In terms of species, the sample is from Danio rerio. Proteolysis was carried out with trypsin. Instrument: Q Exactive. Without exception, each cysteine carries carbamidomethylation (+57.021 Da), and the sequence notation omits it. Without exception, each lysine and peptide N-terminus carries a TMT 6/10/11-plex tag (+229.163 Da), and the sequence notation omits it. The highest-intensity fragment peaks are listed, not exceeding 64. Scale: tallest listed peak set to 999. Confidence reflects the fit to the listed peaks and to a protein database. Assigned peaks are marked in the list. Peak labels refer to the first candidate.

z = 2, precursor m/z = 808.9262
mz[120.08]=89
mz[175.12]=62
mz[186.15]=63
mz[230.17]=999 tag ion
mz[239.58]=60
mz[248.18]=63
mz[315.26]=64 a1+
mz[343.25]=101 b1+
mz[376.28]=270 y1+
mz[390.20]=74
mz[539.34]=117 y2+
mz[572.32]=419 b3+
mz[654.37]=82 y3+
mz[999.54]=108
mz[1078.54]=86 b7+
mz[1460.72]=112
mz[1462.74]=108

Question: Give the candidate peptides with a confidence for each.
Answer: LNDIYDDYK, probability 0.99